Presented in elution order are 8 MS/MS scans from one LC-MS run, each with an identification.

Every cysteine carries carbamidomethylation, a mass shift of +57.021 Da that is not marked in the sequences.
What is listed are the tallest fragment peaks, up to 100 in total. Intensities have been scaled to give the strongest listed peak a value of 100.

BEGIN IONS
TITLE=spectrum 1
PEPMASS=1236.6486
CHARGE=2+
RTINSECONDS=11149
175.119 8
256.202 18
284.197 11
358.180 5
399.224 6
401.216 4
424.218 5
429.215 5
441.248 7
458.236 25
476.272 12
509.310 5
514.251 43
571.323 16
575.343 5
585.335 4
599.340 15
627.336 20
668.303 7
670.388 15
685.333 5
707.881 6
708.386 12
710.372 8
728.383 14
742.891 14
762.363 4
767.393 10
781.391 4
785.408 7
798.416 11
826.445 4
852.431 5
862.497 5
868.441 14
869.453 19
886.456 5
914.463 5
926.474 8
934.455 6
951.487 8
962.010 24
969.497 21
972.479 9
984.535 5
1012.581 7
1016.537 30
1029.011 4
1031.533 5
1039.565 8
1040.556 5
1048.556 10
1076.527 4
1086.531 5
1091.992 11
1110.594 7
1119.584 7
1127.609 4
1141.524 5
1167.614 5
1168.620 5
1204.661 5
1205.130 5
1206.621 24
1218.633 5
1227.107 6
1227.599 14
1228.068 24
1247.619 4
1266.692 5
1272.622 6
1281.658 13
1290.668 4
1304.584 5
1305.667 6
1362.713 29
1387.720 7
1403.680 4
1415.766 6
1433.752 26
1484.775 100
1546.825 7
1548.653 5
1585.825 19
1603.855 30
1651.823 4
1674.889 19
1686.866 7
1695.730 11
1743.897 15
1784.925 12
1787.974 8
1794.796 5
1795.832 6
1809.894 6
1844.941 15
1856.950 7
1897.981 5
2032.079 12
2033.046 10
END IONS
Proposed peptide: LAAANPM[Oxidation]LAGLAGVSAGESSLVTEVK
How sure: highly likely, 90%
PTMs: oxidation on M7
Formula: C106H182N28O37S
Theoretical neutral mass: 2471.2941 Da
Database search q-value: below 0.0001
Neutral mass: 2471.283 Da
Explained peaks:
ion	m/z
y4	476.272
y5	575.343
y8	862.497
y10	1048.556
y11	1119.584
y12	1206.621
y13	1305.667
y14	1362.713
y15	1433.752
y16	1546.825
y17	1603.855
y18	1674.889
y19	1787.974
y21	2032.079
y21++	1016.537
b5	441.248
b7	685.333
b8	798.416
b9	869.453
b10	926.474
b11	1039.565
b12	1110.594
b13	1167.614
b14	1266.692
b21	1897.981
y10-NH3	1031.533
y15-H2O	1415.766
y15-H2O++	708.386
y17-H2O	1585.825
y21-CH4SO++	984.535
b5-NH3	424.218
b7-NH3	668.303
b8-NH3	781.391
b9-NH3	852.431
precursor-CH4SO++	1204.661
int PM[Oxidation]L	358.180
int PM[Oxidation]LA	429.215
b13 iso1	1168.620

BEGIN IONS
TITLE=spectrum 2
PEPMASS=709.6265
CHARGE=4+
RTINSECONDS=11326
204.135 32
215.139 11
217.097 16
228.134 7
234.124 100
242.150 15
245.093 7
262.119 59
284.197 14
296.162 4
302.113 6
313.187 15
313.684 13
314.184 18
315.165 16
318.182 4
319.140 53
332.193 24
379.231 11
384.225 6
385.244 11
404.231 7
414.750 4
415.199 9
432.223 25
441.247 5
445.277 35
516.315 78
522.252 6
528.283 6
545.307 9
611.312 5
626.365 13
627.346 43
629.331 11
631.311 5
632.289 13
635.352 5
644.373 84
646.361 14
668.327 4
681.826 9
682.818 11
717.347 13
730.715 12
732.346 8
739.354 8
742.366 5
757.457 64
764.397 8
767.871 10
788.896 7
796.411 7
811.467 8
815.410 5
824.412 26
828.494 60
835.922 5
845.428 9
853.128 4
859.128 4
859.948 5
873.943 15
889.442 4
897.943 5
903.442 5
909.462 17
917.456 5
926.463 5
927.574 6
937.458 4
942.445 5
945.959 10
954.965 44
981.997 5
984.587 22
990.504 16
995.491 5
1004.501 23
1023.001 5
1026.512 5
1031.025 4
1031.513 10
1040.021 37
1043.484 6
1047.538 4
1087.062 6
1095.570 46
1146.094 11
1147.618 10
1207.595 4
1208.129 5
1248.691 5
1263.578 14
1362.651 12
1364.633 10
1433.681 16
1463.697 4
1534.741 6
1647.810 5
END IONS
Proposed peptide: NFGLLTPIEQHHAETYGVALQALQGK
How sure: almost certain, 99%
PTMs: none
Formula: C128H199N35O38
Theoretical neutral mass: 2834.4715 Da
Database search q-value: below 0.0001
Neutral mass: 2834.477 Da
Explained peaks:
ion	m/z
y2	204.135
y3	332.193
y4	445.277
y5	516.315
y6	644.373
y7	757.457
y7++	379.231
y8	828.494
y8++	414.750
y10	984.587
y12	1248.691
y18++	990.504
y20++	1095.570
y20+++	730.715
y21++	1146.094
y21+++	764.397
b2	262.119
b3	319.140
b4	432.223
b5	545.307
b6	646.361
b16++	926.463
b17++	954.965
b18++	1004.501
b19++	1040.021
y3-H2O	314.184
y3-NH3	315.165
y6-NH3	627.346
y8-NH3	811.467
y20-NH3++	1087.062
b2-NH3	245.093
b3-NH3	302.113
b4-NH3	415.199
b5-NH3	528.283
b6-NH3	629.331
b15-H2O++	835.922
b16-H2O++	917.456
b17-H2O++	945.959
b18-H2O++	995.491
b19-NH3++	1031.513
a2	234.124
a4	404.231
int LT	215.139
int GVA	228.134
int LQ	242.150
int GLL	284.197
int ALQ	313.187
int FGL	318.182
int ALQA	384.225
int GLLT	385.244
int QALQ	441.247
int PIEQHH	742.366

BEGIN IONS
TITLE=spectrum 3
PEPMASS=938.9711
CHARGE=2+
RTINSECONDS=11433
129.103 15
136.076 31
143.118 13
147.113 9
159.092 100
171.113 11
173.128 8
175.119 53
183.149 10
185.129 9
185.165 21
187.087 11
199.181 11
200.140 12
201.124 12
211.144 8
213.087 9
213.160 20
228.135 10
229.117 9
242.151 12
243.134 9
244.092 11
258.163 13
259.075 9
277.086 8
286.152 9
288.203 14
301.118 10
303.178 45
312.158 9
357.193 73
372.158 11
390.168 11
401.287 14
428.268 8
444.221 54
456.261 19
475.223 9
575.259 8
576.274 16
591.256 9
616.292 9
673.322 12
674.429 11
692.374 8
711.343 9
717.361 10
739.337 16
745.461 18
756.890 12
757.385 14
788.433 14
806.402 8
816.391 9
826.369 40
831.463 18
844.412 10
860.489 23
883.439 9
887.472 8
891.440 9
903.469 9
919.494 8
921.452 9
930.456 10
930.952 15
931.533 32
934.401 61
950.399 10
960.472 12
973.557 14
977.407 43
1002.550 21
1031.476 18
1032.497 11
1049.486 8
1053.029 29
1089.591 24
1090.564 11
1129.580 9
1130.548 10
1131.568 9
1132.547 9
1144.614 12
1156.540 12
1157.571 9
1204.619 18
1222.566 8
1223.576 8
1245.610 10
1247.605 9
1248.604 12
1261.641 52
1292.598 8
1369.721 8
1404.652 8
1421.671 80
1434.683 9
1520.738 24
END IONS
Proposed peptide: GLWVCGDSAADASSVLLR
How sure: almost certain, 99%
PTMs: only the fixed ones
Formula: C80H129N23O27S
Theoretical neutral mass: 1875.9149 Da
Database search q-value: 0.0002
Neutral mass: 1875.928 Da
Explained peaks:
ion	m/z
y1	175.119
y2	288.203
y3	401.287
y7	745.461
y8	860.489
y11	1089.591
y12	1204.619
y13	1261.641
y14	1421.671
y14++	711.343
y15	1520.738
b2	171.113
b3	357.193
b4	456.261
b5	616.292
y14-NH3	1404.652
a2	143.118
a4	428.268
precursor-NH3++	930.456
Imm-W	159.092
precursor-NH3++ iso1	930.952

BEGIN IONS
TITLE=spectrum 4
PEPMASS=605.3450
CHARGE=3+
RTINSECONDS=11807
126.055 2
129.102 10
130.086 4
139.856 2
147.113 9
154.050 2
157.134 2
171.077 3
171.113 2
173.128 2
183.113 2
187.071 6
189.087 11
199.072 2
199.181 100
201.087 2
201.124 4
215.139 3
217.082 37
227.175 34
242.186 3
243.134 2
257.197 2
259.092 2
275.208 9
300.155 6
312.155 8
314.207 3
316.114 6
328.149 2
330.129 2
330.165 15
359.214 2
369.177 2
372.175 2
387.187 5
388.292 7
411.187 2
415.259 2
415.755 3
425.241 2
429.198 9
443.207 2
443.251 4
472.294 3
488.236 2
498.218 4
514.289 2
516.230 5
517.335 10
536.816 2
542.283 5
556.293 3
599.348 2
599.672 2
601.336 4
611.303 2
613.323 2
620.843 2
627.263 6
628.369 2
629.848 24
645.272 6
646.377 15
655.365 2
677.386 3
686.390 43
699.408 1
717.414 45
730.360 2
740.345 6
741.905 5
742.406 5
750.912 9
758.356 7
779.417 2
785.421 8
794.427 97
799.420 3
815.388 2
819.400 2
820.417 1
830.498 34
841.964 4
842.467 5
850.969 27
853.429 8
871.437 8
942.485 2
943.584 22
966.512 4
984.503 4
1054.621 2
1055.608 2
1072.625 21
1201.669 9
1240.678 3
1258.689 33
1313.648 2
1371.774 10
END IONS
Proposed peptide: ILSELGEELLAEELKK
How sure: almost certain, 99%
PTMs: none
Formula: C81H140N18O28
Theoretical neutral mass: 1813.0084 Da
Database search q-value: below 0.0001
Neutral mass: 1813.013 Da
Explained peaks:
ion	m/z
y1	147.113
y2	275.208
y3	388.292
y4	517.335
y5	646.377
y6	717.414
y6++	359.214
y7	830.498
y7++	415.755
y8	943.584
y8++	472.294
y9	1072.625
y9++	536.816
y10	1201.669
y10++	601.336
y11	1258.689
y11++	629.848
y12	1371.774
y12++	686.390
y13++	750.912
y14++	794.427
y15++	850.969
b2	227.175
b3	314.207
b4	443.251
b8	871.437
y1-H2O	129.102
y1-NH3	130.086
y2-H2O	257.197
y5-H2O	628.369
y6-H2O	699.408
y9-H2O	1054.621
y9-NH3	1055.608
y11-H2O	1240.678
y11-H2O++	620.843
y12-H2O++	677.386
y13-H2O++	741.905
y14-H2O++	785.421
y15-H2O++	841.964
b4-H2O	425.241
b8-H2O	853.429
b9-H2O	966.512
a2	199.181
precursor-NH3+++	599.672
int LG	171.113
int LS-CO	173.128
int LS-H2O	183.113
int GE	187.071
int SE-CO	189.087
int SE-H2O	199.072
int AE	201.087
int LS	201.124
int EL-CO	215.139
int SE	217.082
int LK	242.186
int EL	243.134
int EE	259.092
int ELG	300.155
int LSE-H2O	312.155
int GEE	316.114
int AEE	330.129
int LSE	330.165
int EEL	372.175
int SELG	387.187
int ELGE	429.198
y13-H2O++ iso1	742.406
y15-H2O++ iso1	842.467

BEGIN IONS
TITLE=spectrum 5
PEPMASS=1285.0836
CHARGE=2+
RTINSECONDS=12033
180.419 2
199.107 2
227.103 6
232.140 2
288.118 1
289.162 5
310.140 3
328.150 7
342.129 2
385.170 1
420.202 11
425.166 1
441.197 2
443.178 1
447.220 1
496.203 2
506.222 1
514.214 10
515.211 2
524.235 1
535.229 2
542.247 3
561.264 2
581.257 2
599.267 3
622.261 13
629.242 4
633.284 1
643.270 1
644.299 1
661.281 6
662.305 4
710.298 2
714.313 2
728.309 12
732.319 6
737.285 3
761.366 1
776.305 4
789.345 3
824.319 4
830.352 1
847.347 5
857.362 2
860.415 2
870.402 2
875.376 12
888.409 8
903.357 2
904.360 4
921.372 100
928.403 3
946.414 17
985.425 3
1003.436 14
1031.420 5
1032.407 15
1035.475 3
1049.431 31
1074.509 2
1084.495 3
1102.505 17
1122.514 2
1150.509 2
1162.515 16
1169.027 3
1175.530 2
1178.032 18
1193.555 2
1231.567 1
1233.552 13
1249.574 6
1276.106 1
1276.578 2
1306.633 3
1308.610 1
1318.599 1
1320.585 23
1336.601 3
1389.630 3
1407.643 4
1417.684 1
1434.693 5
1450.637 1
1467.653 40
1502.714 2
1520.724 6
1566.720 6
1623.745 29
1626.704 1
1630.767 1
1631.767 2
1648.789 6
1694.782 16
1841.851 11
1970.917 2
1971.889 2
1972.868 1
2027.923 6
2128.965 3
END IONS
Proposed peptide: VDPETGEFAGVFSAIQPSDSDMGGR
How sure: almost certain, 99%
PTMs: none
Formula: C109H165N29O41S
Theoretical neutral mass: 2568.1438 Da
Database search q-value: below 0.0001
Neutral mass: 2568.153 Da
Explained peaks:
ion	m/z
y2	232.140
y3	289.162
y4	420.202
y5	535.229
y6	622.261
y7	737.285
y8	824.319
y9	921.372
y10	1049.431
y11	1162.515
y12	1233.552
y13	1320.585
y14	1467.653
y15	1566.720
y16	1623.745
y17	1694.782
y18	1841.851
y20	2027.923
y21	2128.965
y23++	1178.032
b4	441.197
b5	542.247
b6	599.267
b7	728.309
b8	875.376
b9	946.414
b10	1003.436
b11	1102.505
b12	1249.574
b13	1336.601
b14	1407.643
b15	1520.724
b16	1648.789
y9-H2O	903.357
y10-H2O	1031.420
y10-NH3	1032.407
y14-NH3	1450.637
y23-H2O++	1169.027
b5-H2O	524.235
b6-H2O	581.257
b7-H2O	710.298
b8-H2O	857.362
b9-H2O	928.403
b10-H2O	985.425
b11-H2O	1084.495
b12-H2O	1231.567
b13-H2O	1318.599
b14-H2O	1389.630
b15-H2O	1502.714
b16-H2O	1630.767
b16-NH3	1631.767
a11	1074.509
a13	1308.610
int PE-CO	199.107
int PE	227.103
int ETG	288.118
int PET-H2O	310.140
int PET	328.150
int DPE	342.129
int PETG	385.170
int DPET	443.178
int PETGE	514.214
int PETGEF	661.281

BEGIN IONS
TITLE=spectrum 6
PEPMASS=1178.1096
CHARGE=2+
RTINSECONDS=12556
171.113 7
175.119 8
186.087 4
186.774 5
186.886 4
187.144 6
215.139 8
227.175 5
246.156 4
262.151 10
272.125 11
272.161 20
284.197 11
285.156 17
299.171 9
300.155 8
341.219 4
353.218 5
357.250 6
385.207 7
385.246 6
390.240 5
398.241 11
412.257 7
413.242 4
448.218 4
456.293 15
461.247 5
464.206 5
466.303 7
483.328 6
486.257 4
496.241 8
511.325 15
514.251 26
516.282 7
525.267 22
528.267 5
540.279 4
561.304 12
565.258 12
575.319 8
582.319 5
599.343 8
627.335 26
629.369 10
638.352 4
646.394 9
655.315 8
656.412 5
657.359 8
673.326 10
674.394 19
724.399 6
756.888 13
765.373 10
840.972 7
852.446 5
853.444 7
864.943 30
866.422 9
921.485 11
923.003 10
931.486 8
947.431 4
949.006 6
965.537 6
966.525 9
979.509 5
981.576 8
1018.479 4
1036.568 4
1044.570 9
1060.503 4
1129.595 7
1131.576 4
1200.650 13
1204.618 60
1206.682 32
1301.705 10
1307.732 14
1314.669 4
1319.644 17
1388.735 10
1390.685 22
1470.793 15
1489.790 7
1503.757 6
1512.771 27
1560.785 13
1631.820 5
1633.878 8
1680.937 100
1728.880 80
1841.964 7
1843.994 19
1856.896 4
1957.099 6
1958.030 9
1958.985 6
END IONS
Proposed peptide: DVGLELPAGLADPQLTSITSDSR
How sure: almost certain, 99%
PTMs: none
Formula: C100H167N27O38
Theoretical neutral mass: 2354.1965 Da
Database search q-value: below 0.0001
Neutral mass: 2354.205 Da
Explained peaks:
ion	m/z
y1	175.119
y2	262.151
y4	464.206
y5	565.258
y7	765.373
y8	866.422
y9	979.509
y11	1204.618
y12	1319.644
y13	1390.685
y14	1503.757
y15	1560.785
y16	1631.820
y17	1728.880
y17++	864.943
y18	1841.964
y18++	921.485
b3	272.125
b4	385.207
b5	514.251
b6	627.335
b9	852.446
b10	965.537
b11	1036.568
b15	1489.790
b5-H2O	496.241
a5	486.257
a6	599.343
int GLE	300.155
int GLEL	413.242
int PAGLAD	525.267

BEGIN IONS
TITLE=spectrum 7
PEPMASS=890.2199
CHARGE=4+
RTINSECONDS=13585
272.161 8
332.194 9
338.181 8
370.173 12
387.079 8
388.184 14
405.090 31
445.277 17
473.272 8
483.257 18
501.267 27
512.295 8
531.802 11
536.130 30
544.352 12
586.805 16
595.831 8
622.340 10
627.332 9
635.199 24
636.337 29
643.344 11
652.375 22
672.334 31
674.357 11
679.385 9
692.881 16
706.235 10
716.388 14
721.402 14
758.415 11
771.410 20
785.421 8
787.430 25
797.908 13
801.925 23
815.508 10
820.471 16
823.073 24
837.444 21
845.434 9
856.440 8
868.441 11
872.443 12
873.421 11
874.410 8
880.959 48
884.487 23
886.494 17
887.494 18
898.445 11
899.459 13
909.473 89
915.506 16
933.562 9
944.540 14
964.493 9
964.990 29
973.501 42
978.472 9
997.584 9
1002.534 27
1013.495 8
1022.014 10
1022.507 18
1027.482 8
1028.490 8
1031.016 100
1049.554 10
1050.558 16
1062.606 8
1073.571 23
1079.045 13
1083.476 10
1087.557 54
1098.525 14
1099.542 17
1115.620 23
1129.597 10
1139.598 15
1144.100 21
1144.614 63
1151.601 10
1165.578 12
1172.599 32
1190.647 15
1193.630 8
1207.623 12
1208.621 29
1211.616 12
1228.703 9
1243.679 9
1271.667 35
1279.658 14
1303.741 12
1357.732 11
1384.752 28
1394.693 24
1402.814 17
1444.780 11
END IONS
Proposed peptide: ATGSAITDKPMVVLIDQGSASASEILSGALQENKR
How sure: almost certain, 99%
PTMs: none
Formula: C150H257N43O54S
Theoretical neutral mass: 3556.8407 Da
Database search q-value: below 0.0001
Neutral mass: 3556.850 Da
Explained peaks:
ion	m/z
y5	674.357
y8	915.506
y9	1002.534
y10	1115.620
y11	1228.703
y12	1357.732
y13	1444.780
y14++	758.415
y15++	801.925
y16++	837.444
y17++	880.959
y18++	909.473
y19++	973.501
y20++	1031.016
y21++	1087.557
y22++	1144.100
y23++	1193.630
b5	388.184
b6	501.267
b9	845.434
b12	1172.599
b12++	586.805
b13	1271.667
b13++	636.337
b14	1384.752
b14++	692.881
b24++	1165.578
y17-NH3++	872.443
y19-H2O++	964.493
y19-NH3++	964.990
y20-NH3++	1022.507
y21-NH3++	1079.045
b5-H2O	370.173
b6-H2O	483.257
b13-H2O++	627.332
a6	473.272
a13	1243.679
int SAI	272.161

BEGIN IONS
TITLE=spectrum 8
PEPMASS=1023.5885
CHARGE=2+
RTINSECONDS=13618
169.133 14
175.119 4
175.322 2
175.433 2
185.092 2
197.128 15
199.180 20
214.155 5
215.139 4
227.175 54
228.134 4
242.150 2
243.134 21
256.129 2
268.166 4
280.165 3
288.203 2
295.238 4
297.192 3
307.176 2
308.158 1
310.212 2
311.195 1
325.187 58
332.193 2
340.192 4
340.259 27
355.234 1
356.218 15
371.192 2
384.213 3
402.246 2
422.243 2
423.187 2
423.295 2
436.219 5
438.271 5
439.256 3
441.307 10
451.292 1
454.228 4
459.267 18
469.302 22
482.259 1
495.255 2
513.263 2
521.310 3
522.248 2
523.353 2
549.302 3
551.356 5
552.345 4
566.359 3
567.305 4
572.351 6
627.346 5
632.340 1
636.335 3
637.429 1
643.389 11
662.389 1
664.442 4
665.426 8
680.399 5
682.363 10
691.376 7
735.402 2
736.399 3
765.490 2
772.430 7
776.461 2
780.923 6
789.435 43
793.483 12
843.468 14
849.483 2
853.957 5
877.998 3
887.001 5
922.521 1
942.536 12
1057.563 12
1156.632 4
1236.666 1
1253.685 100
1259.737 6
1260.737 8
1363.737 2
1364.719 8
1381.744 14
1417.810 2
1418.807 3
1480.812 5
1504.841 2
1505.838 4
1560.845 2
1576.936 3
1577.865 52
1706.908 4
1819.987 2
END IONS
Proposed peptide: LLLEPVQPVDVAEAIGNLR
How sure: almost certain, 99%
PTMs: none
Formula: C92H156N24O28
Theoretical neutral mass: 2045.1521 Da
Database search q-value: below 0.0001
Neutral mass: 2045.162 Da
Explained peaks:
ion	m/z
y1	175.119
y2	288.203
y3	402.246
y4	459.267
y5	572.351
y6	643.389
y7	772.430
y8	843.468
y9	942.536
y10	1057.563
y11	1156.632
y12	1253.685
y12++	627.346
y13	1381.744
y13++	691.376
y14	1480.812
y15	1577.865
y15++	789.435
y16	1706.908
y16++	853.957
y17	1819.987
b2	227.175
b3	340.259
b4	469.302
b5	566.359
b6	665.426
b7	793.483
y12-NH3	1236.666
y13-H2O	1363.737
y13-NH3	1364.719
y15-NH3	1560.845
y15-NH3++	780.923
b4-H2O	451.292
b7-NH3	776.461
a2	199.180
a4	441.307
a6	637.429
a7	765.490
int PV-CO	169.133
int PV	197.128
int LE-CO	215.139
int VQ	228.134
int AIG	242.150
int LE	243.134
int PVQ	325.187
int LLE	356.218
int VAEA	371.192
int PVQP	422.243
int LEPV	439.256
int EPVQ	454.228
int PVDVA	482.259
int PVQPV	521.310
int PVQPVD	636.335

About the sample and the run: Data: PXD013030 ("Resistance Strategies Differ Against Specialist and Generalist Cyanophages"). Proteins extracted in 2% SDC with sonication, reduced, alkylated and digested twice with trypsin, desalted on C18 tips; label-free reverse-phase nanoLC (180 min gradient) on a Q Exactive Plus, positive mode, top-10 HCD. The digestion used trypsin. Fragmentation was carried out by HCD.